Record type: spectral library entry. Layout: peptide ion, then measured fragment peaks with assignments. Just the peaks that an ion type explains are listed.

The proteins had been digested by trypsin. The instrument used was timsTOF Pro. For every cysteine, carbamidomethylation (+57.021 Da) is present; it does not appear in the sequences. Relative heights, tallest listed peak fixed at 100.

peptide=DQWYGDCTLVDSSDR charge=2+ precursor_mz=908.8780
244.093(5) b2+, 430.172(14) b3+, 464.209(9) y4+, 565.238(2) a4+,
576.218(2) b4-NH3+, 579.239(35) y5+, 593.231(21) b4+, 678.303(17) y6+,
694.289(4) y12++, 747.284(1) b6-H2O+, 765.281(9) b6+, 778.815(5) y13-NH3++,
791.391(7) y7+, 842.861(2) y14-NH3++, 925.311(2) b7+, 1026.371(2) b8+,
1052.468(8) y9+, 1121.438(2) b9-H2O+, 1139.438(7) b9+, 1167.492(7) y10+,
1220.508(2) b10-H2O+, 1224.514(46) y11+, 1238.502(5) b10+, 1387.578(13) y12+,
1573.661(35) y13+, 1816.748(100) p+
Confidence: very high

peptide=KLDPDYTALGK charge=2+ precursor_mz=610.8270
317.217(40) y3+, 328.115(11) internal DPD, 357.213(28) b3+, 388.250(13) y4+,
489.303(14) y5+, 548.231(42) internal PDYTA, 601.832(10) p-H2O++, 652.365(10) y6+,
732.349(26) b6+, 767.389(23) y7+, 864.442(100) y8+, 887.425(14) b8-NH3+,
904.440(47) b8+, 962.449(8) y9-NH3+, 979.467(59) y9+, 1220.649(70) p+
Confidence: very high